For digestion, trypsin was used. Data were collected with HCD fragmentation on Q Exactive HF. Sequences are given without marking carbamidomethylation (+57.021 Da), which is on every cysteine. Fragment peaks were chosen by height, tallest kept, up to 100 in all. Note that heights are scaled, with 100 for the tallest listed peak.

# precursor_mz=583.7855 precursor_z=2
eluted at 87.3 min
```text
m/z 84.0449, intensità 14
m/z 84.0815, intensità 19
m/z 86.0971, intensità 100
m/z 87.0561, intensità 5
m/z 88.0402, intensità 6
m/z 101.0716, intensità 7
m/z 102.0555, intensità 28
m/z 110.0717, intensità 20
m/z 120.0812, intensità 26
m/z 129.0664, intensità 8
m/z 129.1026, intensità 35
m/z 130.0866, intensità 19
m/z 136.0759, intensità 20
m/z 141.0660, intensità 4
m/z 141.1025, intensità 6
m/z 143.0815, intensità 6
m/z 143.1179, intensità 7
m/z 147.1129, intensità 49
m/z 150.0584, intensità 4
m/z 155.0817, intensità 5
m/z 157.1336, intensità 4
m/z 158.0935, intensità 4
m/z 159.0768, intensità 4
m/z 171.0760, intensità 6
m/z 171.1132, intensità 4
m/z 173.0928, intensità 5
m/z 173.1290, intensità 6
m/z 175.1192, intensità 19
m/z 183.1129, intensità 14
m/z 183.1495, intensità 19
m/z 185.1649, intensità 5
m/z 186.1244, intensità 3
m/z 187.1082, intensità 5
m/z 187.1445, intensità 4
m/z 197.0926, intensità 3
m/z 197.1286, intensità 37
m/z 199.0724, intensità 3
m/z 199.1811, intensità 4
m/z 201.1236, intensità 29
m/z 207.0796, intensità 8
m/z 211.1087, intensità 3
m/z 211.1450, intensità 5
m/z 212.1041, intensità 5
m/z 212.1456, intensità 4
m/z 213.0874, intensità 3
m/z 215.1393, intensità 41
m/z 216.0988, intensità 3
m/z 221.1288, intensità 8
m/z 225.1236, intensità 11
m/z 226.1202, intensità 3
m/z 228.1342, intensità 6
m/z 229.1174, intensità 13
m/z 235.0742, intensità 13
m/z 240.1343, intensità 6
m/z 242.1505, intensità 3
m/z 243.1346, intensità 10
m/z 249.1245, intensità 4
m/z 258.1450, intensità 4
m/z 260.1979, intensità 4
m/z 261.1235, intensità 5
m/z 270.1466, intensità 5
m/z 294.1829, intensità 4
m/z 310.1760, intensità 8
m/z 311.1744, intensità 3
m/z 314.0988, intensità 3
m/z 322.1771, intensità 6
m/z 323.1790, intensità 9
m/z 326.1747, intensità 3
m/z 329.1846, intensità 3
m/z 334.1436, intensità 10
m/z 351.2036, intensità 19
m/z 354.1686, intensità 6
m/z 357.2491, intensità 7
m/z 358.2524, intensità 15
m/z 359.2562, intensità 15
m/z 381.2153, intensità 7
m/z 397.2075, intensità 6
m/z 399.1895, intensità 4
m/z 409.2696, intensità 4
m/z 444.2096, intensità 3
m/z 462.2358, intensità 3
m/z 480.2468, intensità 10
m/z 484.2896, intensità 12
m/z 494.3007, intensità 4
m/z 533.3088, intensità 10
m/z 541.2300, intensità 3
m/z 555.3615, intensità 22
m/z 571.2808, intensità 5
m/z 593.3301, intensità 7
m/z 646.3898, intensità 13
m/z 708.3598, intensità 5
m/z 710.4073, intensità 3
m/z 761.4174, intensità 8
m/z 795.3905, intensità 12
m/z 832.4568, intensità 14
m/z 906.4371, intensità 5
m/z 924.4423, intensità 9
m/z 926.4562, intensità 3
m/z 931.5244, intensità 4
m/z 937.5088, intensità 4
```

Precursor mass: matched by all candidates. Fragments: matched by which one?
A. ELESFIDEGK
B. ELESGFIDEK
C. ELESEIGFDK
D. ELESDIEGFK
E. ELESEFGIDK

Choice D (ELESDIEGFK). Per candidate, the matched b and y ions number 5 for A, 6 for B, 5 for C, 9 for D and 5 for E.

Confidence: 99%
Interpreted peaks: 86.0971: imm L/I; 147.1129: y1; 215.1393: a2; 129.1026: y1-H2O; 102.0555: a1; 120.0812: imm F; 130.0866: y1-NH3; 351.2036: y3; 84.0815: imm K-NH3; 84.0449: imm E-H2O; 795.3905: y7; 225.1236: b2-H2O; 334.1436: int(EGF); 480.2468: y4; 243.1346: b2; 924.4423: y8; 593.3301: y5; 354.1686: b3-H2O; 88.0402: imm D; 708.3598: y6; 294.1829: y2; 462.2358: y4-H2O